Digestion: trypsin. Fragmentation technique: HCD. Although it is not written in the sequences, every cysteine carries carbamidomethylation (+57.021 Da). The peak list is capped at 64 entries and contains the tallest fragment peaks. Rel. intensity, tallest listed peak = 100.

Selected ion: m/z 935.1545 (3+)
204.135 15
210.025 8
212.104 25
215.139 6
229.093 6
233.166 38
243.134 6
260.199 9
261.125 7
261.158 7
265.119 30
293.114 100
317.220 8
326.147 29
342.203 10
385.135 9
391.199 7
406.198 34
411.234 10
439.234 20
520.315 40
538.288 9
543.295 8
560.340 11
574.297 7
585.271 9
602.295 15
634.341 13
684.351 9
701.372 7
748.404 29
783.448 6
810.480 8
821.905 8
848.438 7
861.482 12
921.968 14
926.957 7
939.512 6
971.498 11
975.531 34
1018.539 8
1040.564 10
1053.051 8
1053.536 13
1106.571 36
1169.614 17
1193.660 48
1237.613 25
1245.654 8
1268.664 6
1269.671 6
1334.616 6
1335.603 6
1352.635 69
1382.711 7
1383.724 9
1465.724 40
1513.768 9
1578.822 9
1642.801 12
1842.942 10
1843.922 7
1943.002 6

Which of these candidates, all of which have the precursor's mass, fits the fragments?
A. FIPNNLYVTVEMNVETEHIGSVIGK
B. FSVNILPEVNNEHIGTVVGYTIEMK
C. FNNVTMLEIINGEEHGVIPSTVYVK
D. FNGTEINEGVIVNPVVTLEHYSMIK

Answer: A, FIPNNLYVTVEMNVETEHIGSVIGK. Ion matches (b and y): 17 for A, 0 for B, 0 for C and 1 for D.

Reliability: 99%
Assignments: y2 = 204.135, a2 = 233.166, b2 = 261.158, y3 = 317.220, y6 = 560.340, y8 = 810.480, y15(2+) = 821.905, y17(2+) = 921.968, y9 = 939.512, y18(2+) = 971.498, y10 = 1040.564, y19(2+) = 1053.051, y11 = 1169.614, y12 = 1268.664, y12+i = 1269.671, y13 = 1382.711, y13+i = 1383.724, y14 = 1513.768, y15 = 1642.801, y17 = 1842.942
Probably co-isolated: YEILDMMNINNPYIK (2+, m/z 935.96): b2 = 293.114, b3 = 406.198, y4 = 520.315, y7 = 861.482, y9 = 1106.571, y11 = 1352.635